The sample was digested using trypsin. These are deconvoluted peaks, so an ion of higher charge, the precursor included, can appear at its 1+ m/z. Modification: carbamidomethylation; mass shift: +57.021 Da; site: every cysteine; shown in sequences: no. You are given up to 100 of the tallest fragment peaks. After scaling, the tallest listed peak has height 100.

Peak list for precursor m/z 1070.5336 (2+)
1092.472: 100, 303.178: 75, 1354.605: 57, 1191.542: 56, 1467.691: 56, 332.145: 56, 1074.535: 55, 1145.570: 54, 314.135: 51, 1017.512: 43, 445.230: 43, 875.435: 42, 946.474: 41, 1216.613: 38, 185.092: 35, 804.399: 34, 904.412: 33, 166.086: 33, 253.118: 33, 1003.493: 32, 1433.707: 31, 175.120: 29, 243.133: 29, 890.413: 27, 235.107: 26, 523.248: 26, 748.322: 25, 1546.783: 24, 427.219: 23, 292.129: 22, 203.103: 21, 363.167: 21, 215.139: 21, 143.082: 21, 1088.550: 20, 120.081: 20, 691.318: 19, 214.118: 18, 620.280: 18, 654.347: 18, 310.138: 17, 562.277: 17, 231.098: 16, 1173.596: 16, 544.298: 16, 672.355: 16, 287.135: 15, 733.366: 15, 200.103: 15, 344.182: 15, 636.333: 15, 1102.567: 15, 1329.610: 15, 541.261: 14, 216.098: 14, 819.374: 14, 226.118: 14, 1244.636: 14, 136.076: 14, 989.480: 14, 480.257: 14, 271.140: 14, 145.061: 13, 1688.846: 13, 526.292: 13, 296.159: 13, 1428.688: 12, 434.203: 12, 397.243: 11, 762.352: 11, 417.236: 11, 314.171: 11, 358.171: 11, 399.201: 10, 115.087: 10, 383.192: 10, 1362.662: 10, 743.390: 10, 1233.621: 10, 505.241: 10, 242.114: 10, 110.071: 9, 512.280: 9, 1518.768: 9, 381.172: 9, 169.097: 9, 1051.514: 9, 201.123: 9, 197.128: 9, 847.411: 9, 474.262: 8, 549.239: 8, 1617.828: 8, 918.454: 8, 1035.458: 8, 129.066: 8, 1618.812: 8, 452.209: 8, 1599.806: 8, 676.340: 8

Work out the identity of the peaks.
{"166.09": "y1", "253.12": "y2", "310.14": "y3", "381.17": "y4", "452.21": "y5", "523.25": "y6", "203.10": "b2", "332.15": "b3", "445.23": "b4", "544.30": "b5", "672.36": "b7", "743.39": "b8", "1233.62": "b14", "1362.66": "b15", "1433.71": "b16", "1546.78": "b17", "1617.83": "b18", "1688.85": "b19", "235.11": "y2-H2O", "292.13": "y3-H2O", "363.17": "y4-H2O", "434.20": "y5-H2O", "505.24": "y6-H2O", "1017.51": "y12-H2O", "185.09": "b2-H2O", "314.14": "b3-H2O", "427.22": "b4-H2O", "526.29": "b5-H2O", "654.35": "b7-H2O", "1599.81": "b18-H2O", "417.24": "a4", "200.10": "int. GAA", "214.12": "int. AAA", "216.10": "int. AGS", "226.12": "int. AGP", "271.14": "int. GAAA", "287.14": "int. AAGS", "296.16": "int. EAL-H2O", "314.17": "int. EAL", "344.18": "int. TEL", "110.07": "immonium H", "120.08": "immonium F", "1618.81": "b18 isotope"}

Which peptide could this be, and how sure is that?
TTELVGAAAGPHGAEALAAAAGSF
Chance of being right: 99%

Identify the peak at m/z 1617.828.
m/z 1617.828 corresponds to b18, i.e. the first 18 residues (TTELVGAAAGPHGAEALA), charge 1+.

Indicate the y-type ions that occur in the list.
y1, y2, y3, y4, y5 and y6.

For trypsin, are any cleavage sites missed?
No, none.